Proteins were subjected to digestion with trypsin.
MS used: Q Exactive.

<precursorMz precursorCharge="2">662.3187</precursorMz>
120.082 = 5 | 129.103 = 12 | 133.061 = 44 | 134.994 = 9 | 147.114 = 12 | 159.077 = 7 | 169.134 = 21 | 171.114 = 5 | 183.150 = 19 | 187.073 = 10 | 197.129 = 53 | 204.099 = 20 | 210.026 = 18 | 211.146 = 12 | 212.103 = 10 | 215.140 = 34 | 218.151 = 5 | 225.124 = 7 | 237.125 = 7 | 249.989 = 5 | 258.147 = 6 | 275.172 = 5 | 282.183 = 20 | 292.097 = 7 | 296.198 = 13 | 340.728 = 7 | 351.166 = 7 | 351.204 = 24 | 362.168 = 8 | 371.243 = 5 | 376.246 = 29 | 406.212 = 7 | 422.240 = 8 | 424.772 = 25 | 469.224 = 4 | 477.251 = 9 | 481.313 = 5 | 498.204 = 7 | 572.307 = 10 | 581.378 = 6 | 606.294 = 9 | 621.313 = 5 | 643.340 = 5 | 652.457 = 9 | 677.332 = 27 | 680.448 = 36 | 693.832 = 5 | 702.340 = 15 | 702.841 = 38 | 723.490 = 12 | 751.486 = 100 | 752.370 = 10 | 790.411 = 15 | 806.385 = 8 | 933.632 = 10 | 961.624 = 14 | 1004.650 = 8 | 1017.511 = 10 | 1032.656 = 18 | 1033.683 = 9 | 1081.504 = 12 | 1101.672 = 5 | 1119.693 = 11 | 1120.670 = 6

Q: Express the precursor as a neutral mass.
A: Subtract 1.00728 from the m/z and multiply the result by 2: 1322.623 Da.

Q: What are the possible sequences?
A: EIGSM(+15.99)IAEAMQK, probability 99%

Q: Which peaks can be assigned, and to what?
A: 129.103 -> y(1)-H2O | 147.114 -> y(1) | 215.140 -> a(2) | 225.124 -> b(2)-H2O | 258.147 -> y(2)-NH3 | 275.172 -> y(2) | 406.212 -> y(3) | 469.224 -> y(8)++ | 477.251 -> y(4) | 606.294 -> y(5) | 677.332 -> y(6) | 790.411 -> y(7) | 1017.511 -> y(10)-CH4SO | 1081.504 -> y(10)
Another precursor seems to contribute: RITPLVAPIASAN (2+, m/z 661.89): 133.061 -> y(1) | 204.099 -> y(2) | 362.168 -> y(4) | 371.243 -> b(3) | 572.307 -> y(6) | 581.378 -> b(5) | 643.340 -> y(7) | 680.448 -> b(6) | 751.486 -> b(7) | 961.624 -> b(9) | 1032.656 -> b(10) | 1119.693 -> b(11)